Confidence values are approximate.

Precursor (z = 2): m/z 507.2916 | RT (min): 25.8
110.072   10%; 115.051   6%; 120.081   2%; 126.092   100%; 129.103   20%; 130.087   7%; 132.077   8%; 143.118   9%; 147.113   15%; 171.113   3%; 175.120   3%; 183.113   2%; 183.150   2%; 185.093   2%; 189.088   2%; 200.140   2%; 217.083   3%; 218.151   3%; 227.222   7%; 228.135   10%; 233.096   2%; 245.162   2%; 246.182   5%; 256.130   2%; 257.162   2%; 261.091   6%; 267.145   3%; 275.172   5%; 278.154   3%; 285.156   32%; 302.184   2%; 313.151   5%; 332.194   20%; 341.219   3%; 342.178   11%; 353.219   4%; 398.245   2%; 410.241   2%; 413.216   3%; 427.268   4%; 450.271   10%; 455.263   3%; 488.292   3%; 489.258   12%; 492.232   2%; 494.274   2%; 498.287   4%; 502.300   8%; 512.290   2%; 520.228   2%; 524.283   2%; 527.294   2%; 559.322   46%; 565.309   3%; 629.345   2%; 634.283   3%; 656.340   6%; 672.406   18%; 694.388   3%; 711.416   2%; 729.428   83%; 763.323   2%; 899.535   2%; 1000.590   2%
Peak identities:
y1+: 147.113
y2+: 218.151
y7+: 559.322
y8+: 672.406
y9+: 729.428
y11+: 899.535
y11++: 450.271
b2+: 115.051
b4+: 285.156
b5+: 342.178
b6+: 455.263
y1-H2O+: 129.103
y1-NH3+: 130.087
y2-H2O+: 200.140
b4-H2O+: 267.145
a4+: 257.162
a6+: 427.268
p-H2O++: 498.287
VA-CO internal: 143.118
VA internal: 171.113
GVA internal: 228.135
VAGL internal: 341.219
Peptide: GGVAGLAAAGAAK [almost certain]
Modified residues: none; Monoisotopic mass: 1012.5665 Da; Bonds covered: 6 of 12; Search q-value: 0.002; Protein match: NAD(P) transhydrogenase, mitochondrial isoform X1 (nnt2, A0AC58HW59); Protein positions: 350-362; Taxon: Danio rerio; Stretches of unproven order: V3-A4, A7-A11

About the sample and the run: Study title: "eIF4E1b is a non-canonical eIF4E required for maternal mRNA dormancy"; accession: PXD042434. The sample derives from Danio rerio. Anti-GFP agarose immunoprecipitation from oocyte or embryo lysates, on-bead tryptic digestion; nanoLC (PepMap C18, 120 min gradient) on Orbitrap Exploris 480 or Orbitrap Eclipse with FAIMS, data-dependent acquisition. Protease used: trypsin. Fragmentation mode: HCD.